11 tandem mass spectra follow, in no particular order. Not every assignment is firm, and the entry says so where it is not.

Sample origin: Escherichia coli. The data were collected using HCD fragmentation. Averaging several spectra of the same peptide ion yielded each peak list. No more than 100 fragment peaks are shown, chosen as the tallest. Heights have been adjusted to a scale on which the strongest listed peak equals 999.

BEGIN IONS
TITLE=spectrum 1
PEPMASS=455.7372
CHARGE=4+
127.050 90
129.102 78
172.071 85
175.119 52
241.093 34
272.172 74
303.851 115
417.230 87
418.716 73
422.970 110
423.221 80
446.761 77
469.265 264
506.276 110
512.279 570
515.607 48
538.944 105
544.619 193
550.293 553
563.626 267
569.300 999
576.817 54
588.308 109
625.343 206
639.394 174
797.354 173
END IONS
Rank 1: GGGNERPQNN(deam)RPAAKPR - 50%; or GGGNERPQN(deam)NRPAAKPR - 35%; or GGGN(deam)ERPQNNRPAAKPR - 10%
The doubt is over which residue is modified.
Peak annotations under the best match: 172.071 [b3], 175.119 [y1], 272.172 [y2], 417.230 [y11 3+], 469.265 [y12 3+], 512.279 [y13 3+], 550.293 [y14 3+], 569.300 [y15 3+], 576.817 [y10 2+], 588.308 [y16 3+], 625.343 [y11 2+], 639.394 [y6]

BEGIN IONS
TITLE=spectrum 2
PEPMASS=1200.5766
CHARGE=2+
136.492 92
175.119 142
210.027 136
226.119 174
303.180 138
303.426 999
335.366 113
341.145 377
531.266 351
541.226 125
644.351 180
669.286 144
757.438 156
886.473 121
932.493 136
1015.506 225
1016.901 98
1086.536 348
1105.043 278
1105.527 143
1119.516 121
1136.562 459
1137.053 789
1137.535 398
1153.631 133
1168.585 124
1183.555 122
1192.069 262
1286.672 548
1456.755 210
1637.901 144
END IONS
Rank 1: GAPQDAEQM(ox)GISLAEELLNNGAR - 70%; or GAPQN(deam)AEQM(ox)GISLAEELLNNGAR - 20%
Peak annotations under the best match: 175.119 [y1], 226.119 [b3], 303.180 [y3], 341.145 [int. PQD], 531.266 [y5], 541.226 [int. PQDAE], 644.351 [y6], 669.286 [b7], 757.438 [y7], 886.473 [y8], 1015.506 [y9], 1086.536 [y10], 1136.562 [y21 2+], 1137.053 [y21 2+ isotope], 1137.535 [b12-CH4SO], 1168.585 [parent-CH4SO 2+], 1192.069 [parent-NH3 2+], 1286.672 [y12], 1456.755 [y14]

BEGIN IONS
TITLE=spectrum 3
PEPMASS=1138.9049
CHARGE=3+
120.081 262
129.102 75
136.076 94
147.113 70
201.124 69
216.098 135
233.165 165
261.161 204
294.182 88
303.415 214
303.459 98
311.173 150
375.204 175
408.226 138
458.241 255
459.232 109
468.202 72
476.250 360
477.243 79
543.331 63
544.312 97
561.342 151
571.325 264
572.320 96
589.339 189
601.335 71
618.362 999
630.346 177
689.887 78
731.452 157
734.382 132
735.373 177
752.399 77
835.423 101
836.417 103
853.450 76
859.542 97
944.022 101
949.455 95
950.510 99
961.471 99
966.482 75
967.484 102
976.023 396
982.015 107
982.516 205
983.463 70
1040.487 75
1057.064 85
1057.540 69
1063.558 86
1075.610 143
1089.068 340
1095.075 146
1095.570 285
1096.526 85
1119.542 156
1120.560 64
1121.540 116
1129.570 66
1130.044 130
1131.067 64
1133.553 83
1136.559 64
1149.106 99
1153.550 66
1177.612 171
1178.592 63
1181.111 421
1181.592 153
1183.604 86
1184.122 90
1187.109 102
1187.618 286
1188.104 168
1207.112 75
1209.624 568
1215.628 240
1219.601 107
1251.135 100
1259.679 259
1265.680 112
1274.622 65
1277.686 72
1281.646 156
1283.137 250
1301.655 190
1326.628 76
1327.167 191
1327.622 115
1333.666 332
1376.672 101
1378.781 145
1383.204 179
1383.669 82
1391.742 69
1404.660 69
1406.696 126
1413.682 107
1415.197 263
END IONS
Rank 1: FLNTLYTMGPSPEPN(deam)M(ox)TILW(ox)SEKLPLNFK - 95%
Peak annotations: 120.081 [imm F], 129.102 [y1-H2O], 136.076 [imm Y], 147.113 [y1], 216.098 [int. NT], 233.165 [a2], 261.161 [b2], 294.182 [y2], 375.204 [b3], 408.226 [y3], 458.241 [b4-H2O], 459.232 [b4-NH3], 476.250 [b4], 561.342 [a5], 571.325 [b5-H2O], 572.320 [b5-NH3], 589.339 [b5], 601.335 [y5-NH3], 618.362 [y5], 630.346 [y10-H2O 2+], 731.452 [y6], 734.382 [b6-H2O], 735.373 [b6-NH3], 752.399 [b6], 835.423 [b7-H2O], 836.417 [b7-NH3], 853.450 [b7], 859.542 [y7], 950.510 [y16-CH4SO 2+], 966.482 [b8-H2O], 982.516 [y16 2+], 1063.558 [y18-CH4SO 2+], 1075.610 [y9], 1095.570 [y18 2+], 1120.560 [b10-H2O], 1121.540 [b10-NH3], 1178.592 [y20-H2O 2+], 1187.618 [y20 2+], 1188.104 [y20 2+ isotope], 1207.112 [y21-H2O 2+], 1259.679 [y10-H2O], 1277.686 [y10], 1281.646 [y22 2+], 1413.682 [y24 2+]

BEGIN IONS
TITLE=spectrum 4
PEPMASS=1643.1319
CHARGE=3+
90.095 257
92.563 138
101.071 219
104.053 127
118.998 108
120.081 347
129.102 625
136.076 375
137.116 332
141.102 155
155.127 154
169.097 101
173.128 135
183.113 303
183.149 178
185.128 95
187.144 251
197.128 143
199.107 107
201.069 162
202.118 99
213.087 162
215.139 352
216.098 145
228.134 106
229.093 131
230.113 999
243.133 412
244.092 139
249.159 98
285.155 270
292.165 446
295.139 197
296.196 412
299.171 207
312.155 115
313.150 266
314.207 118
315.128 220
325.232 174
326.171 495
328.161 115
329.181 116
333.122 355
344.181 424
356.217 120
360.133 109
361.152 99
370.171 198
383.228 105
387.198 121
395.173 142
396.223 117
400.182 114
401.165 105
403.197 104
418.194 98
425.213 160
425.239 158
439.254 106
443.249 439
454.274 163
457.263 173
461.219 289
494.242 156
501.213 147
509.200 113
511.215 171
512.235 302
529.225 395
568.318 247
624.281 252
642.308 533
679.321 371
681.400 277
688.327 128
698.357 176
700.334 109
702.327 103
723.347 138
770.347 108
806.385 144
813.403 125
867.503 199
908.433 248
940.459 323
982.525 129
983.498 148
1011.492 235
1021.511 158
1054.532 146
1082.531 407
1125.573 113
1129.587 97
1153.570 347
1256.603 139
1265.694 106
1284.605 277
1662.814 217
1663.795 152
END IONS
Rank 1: GAANDLRNQAAAMGGNVIYGISSPSQGMLSSFVPTDSQIIGQVYKCPN - 90%
Peak annotations: 101.071 [a2], 104.053 [imm M], 120.081 [imm F], 136.076 [imm Y], 213.087 [y2-NH3], 229.093 [int. GGN], 230.113 [y2], 285.155 [int. GQV], 295.139 [int. PSQ-H2O], 299.171 [int. IGQ], 313.150 [int. PSQ], 328.161 [int. GGNV], 329.181 [int. SQI], 333.122 [y3], 360.133 [int. MGGN], 370.171 [int. PSQG], 395.173 [int. YKC], 400.182 [int. SPSQ], 401.165 [int. PTDS], 461.219 [y4], 494.242 [int. VYKC], 501.213 [int. PSQGM], 529.225 [int. PTDSQ], 624.281 [y5], 642.308 [int. PTDSQI], 698.357 [b7], 723.347 [y6], 806.385 [b17 2+], 908.433 [y8], 940.459 [b9], 983.498 [a10], 1011.492 [b10], 1021.511 [y9], 1054.532 [a11], 1082.531 [b11], 1125.573 [a12], 1153.570 [b12], 1256.603 [y23 2+], 1284.605 [b13], 1662.814 [y15], 1663.795 [y15 isotope]

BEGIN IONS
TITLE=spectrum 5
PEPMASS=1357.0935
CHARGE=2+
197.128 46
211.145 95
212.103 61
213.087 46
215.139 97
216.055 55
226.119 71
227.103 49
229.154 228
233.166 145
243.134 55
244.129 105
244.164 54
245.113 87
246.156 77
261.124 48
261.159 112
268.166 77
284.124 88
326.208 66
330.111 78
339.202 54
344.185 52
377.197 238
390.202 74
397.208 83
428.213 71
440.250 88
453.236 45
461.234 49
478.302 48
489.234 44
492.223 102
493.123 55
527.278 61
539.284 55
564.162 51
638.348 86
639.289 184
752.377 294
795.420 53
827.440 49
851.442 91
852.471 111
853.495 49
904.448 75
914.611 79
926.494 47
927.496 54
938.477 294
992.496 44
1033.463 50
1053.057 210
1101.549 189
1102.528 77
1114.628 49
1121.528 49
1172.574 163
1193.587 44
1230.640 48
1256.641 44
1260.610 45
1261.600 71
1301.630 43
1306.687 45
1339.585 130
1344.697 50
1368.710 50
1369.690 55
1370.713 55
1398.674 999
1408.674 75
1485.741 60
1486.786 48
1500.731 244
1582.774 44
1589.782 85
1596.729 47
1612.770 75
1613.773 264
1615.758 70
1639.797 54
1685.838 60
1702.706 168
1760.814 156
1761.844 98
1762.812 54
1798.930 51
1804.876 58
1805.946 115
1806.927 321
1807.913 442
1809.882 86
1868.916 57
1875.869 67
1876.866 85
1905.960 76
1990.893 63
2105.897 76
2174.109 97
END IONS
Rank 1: FIEAM(ox)DDDFNTPEAYSVLFDMAR - 80%; or FIEAM(ox)N(deam)DDFNTPEAYSVLFDMAR - 10%
Peak annotations under the best match: 233.166 [a2], 246.156 [y2], 261.159 [b2], 377.197 [y3], 390.202 [b3], 461.234 [b4], 492.223 [y4], 493.123 [int. M(ox)DDD], 639.289 [y5], 752.377 [y6], 851.442 [y7], 938.477 [y8], 1101.549 [y9], 1172.574 [y10], 1301.630 [y11], 1398.674 [y12], 1596.729 [y14-NH3], 1613.773 [y14], 1760.814 [y15], 1761.844 [y15 isotope], 1875.869 [y16], 1876.866 [y16 isotope], 1990.893 [y17], 2105.897 [y18]

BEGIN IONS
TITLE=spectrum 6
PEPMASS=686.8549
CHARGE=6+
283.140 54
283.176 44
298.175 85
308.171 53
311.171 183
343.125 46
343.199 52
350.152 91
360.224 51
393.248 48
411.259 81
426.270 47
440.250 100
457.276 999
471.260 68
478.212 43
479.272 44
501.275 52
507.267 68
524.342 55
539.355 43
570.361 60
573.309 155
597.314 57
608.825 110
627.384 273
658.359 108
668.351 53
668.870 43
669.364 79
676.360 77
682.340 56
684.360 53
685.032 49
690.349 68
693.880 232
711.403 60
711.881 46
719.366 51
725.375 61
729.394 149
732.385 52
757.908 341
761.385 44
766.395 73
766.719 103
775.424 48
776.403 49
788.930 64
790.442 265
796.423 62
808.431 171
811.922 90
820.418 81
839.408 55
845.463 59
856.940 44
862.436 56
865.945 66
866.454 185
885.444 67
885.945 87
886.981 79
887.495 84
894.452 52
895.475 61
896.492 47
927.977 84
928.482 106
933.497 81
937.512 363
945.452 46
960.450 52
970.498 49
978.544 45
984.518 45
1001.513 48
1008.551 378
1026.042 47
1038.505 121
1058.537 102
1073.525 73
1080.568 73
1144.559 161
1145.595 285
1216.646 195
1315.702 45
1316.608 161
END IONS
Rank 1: FMAQ(deam)MLTHIAGDKPVTILTATSGDTGAAVAHAFYGLPNVK - 90%
Peak annotations: 298.175 [int. PVT], 308.171 [int. VAH], 311.171 [int. PNV], 343.199 [y3-NH3], 350.152 [b3], 360.224 [y3], 411.259 [int. PVTI], 426.270 [int. KPVT], 440.250 [y4-NH3], 457.276 [y4], 524.342 [int. PVTIL], 570.361 [y5], 573.309 [y10 2+], 608.825 [y11 2+], 627.384 [y6], 658.359 [y12 2+], 693.880 [y13 2+], 729.394 [y14 2+], 757.908 [y15 2+], 790.442 [y7], 808.431 [y16 2+], 856.940 [y17-H2O 2+], 865.945 [y17 2+], 885.444 [y18-H2O 2+], 885.945 [y18-NH3 2+], 894.452 [y18 2+], 928.482 [b17 2+], 937.512 [y8], 1008.551 [y9], 1145.595 [y10], 1216.646 [y11], 1315.702 [y12]

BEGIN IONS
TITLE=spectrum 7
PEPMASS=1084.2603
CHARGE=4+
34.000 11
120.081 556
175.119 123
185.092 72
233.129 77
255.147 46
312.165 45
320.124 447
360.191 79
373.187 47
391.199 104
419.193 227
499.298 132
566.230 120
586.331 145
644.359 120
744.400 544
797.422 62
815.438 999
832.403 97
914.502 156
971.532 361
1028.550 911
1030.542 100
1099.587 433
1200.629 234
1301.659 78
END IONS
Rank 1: GDFVM(ox)FEGAQGTLLDIDHGTYPYVTSSN(deam)TTAGGVATGSGLGPR - 90%
Peak annotations: 120.081 [imm F], 175.119 [y1], 255.147 [y2-NH3], 312.165 [y3-NH3], 320.124 [b3], 360.191 [int. PYV], 391.199 [a4], 419.193 [b4], 499.298 [y5], 566.230 [b5], 586.331 [y6], 744.400 [y8], 797.422 [y9-H2O], 815.438 [y9], 914.502 [y10], 971.532 [y11], 1028.550 [y12], 1099.587 [y13], 1200.629 [y14]

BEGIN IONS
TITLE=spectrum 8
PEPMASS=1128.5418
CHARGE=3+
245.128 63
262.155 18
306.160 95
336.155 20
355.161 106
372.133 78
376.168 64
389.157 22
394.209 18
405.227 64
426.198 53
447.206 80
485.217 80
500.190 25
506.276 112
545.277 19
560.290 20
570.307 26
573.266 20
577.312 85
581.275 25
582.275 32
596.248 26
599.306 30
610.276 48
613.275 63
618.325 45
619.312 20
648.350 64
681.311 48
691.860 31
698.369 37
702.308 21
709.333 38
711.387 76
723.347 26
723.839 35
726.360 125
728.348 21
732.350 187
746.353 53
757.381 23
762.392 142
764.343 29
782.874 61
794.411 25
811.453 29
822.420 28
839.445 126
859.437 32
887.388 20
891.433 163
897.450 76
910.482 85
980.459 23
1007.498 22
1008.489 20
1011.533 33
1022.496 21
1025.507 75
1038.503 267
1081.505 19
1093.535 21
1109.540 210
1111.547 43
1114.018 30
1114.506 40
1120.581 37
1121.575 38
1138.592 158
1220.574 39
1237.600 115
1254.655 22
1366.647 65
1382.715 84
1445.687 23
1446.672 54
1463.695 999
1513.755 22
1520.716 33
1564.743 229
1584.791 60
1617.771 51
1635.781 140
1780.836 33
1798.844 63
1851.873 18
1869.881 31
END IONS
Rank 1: GAPN(deam)C(cam)LLLADLPFMAYATPEQAFENAATVMR - 95%
Peak annotations: 245.128 [y4-NH3 2+], 306.160 [y2], 336.155 [int. YAT], 355.161 [int. PEQ], 376.168 [int. PFM], 405.227 [y3], 426.198 [int. PEQA], 447.206 [int. PFMA], 506.276 [y4], 560.290 [y5-NH3], 573.266 [int. PEQAF], 577.312 [y5], 596.248 [b6-H2O], 610.276 [int. PFMAY], 648.350 [y6], 681.311 [int. PFMAYA], 702.308 [int. PEQAFE], 709.333 [b7-H2O], 723.347 [y13-H2O 2+], 723.839 [y13-NH3 2+], 732.350 [y13 2+], 762.392 [y7], 782.874 [y14 2+], 822.420 [b8-H2O], 891.433 [y8], 1008.489 [b10-H2O], 1038.503 [y9], 1109.540 [y10], 1114.018 [y20-H2O 2+], 1114.506 [y20-NH3 2+], 1121.575 [b11-H2O], 1220.574 [y11-NH3], 1237.600 [y11], 1366.647 [y12], 1445.687 [y13-H2O], 1446.672 [y13-NH3], 1463.695 [y13], 1564.743 [y14], 1617.771 [y15-H2O], 1635.781 [y15], 1780.836 [y16-H2O], 1798.844 [y16], 1851.873 [y17-H2O], 1869.881 [y17]

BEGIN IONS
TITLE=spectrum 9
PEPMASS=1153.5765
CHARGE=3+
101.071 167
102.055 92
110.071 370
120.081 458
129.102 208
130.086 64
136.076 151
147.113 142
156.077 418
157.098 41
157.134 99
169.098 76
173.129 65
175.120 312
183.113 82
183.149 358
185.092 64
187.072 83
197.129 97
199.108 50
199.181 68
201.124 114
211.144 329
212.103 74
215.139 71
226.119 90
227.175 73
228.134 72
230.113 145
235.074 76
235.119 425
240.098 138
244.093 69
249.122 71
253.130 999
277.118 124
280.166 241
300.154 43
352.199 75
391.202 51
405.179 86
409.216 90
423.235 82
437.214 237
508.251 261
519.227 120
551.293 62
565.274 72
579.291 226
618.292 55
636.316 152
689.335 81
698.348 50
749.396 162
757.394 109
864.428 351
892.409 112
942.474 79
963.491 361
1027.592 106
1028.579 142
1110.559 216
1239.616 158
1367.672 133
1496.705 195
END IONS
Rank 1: GEIHAAGLDVFEQEPLSVDSPLLSM(ox)AN(deam)VVAVPH - 99%
Peak annotations: 101.071 [imm Q], 102.055 [imm E], 110.071 [imm H], 120.081 [imm F], 156.077 [y1], 157.098 [int. SP-CO], 173.129 [int. LS-CO], 183.113 [int. LS-H2O], 183.149 [int. PL-CO], 185.092 [int. SP], 187.072 [b2], 197.129 [int. VP], 199.181 [int. LL-CO], 201.124 [int. LS], 211.144 [int. PL], 227.175 [int. LL], 235.074 [int. SM(ox)], 235.119 [y2-H2O], 249.122 [int. FE-CO], 253.130 [y2], 277.118 [int. FE], 300.154 [b3], 352.199 [y3], 405.179 [int. FEQ], 409.216 [a4], 423.235 [y4], 437.214 [b4], 508.251 [b5], 551.293 [a6], 579.291 [b6], 618.292 [b7-H2O], 636.316 [b7], 749.396 [b8], 864.428 [b9], 963.491 [b10], 1110.559 [b11], 1239.616 [b12], 1367.672 [b13], 1496.705 [b14]

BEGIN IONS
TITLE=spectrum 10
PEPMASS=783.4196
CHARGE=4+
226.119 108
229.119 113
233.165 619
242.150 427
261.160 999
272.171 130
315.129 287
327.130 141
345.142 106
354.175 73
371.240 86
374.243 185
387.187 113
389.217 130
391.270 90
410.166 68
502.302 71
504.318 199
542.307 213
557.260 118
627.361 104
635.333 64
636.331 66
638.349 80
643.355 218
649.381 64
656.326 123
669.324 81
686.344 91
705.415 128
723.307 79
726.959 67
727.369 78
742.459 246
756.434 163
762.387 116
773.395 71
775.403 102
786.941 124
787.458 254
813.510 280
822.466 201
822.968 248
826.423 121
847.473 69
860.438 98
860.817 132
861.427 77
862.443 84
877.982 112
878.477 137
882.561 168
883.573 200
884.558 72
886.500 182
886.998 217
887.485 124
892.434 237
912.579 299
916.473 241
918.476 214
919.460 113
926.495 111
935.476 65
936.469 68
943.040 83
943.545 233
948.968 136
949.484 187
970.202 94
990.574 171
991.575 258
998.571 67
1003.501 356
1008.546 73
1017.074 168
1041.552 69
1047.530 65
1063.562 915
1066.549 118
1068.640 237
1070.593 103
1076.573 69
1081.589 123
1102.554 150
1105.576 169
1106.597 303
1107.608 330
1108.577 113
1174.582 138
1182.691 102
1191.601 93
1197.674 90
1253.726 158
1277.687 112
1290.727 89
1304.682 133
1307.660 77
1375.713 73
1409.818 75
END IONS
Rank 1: GGTVLNIPQQLILPDTVHEGIVINSAEM(ox)R - 90%
Peak annotations: 542.307 [b6], 638.349 [b7-NH3], 686.344 [y12 2+], 723.307 [y6], 727.369 [y13-NH3 2+], 860.438 [y16-CH4SO 2+], 892.434 [y16 2+], 935.476 [y8], 936.469 [y8 isotope], 948.968 [y17 2+], 949.484 [y17 2+ isotope], 990.574 [b10-H2O], 1008.546 [b10], 1105.576 [y10], 1307.660 [y12-CH4SO]

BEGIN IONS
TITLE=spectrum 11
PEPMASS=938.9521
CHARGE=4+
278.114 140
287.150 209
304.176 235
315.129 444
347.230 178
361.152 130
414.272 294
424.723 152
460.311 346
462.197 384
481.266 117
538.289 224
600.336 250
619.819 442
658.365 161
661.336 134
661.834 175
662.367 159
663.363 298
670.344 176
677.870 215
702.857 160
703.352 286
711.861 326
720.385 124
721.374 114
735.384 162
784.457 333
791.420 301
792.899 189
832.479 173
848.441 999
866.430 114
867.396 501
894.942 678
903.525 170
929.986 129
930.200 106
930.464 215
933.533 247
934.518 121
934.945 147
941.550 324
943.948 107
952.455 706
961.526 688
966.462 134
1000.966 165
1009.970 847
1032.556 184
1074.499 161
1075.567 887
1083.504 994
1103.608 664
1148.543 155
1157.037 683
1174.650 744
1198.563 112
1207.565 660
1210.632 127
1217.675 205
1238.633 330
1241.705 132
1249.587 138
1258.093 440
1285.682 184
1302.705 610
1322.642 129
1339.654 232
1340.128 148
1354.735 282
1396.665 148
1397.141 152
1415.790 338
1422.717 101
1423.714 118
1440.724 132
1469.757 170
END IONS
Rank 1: FRPYVGAGINYTTFFDN(deam)GFN(deam)DHGKEAGLSDLSLK - 99%
Peak annotations: 278.114 [int. NY], 287.150 [b2-NH3], 304.176 [b2], 347.230 [y3], 424.723 [b8 2+], 460.311 [y4], 481.266 [b9 2+], 538.289 [b10 2+], 600.336 [y12-H2O 2+], 619.819 [b11 2+], 661.336 [b12-H2O 2+], 661.834 [b12-NH3 2+], 662.367 [y6], 663.363 [b5], 670.344 [b12 2+], 677.870 [y13 2+], 703.352 [b6-NH3], 711.861 [b13-H2O 2+], 720.385 [b6], 735.384 [y14 2+], 791.420 [b7], 792.899 [y15 2+], 832.479 [y8], 848.441 [b8], 866.430 [y16 2+], 894.942 [y17 2+], 903.525 [y9], 933.533 [a9], 943.948 [y18-NH3 2+], 952.455 [y18 2+], 961.526 [b9], 1000.966 [y19-H2O 2+], 1009.970 [y19 2+], 1032.556 [y10], 1074.499 [y20-H2O 2+], 1075.567 [b10], 1083.504 [y20 2+], 1157.037 [y21 2+], 1198.563 [y22-H2O 2+], 1207.565 [y22 2+], 1210.632 [a11], 1217.675 [y12], 1238.633 [b11], 1258.093 [y23 2+], 1322.642 [b12-NH3], 1354.735 [y13], 1422.717 [b13-H2O], 1423.714 [b13-NH3], 1440.724 [b13], 1469.757 [y14]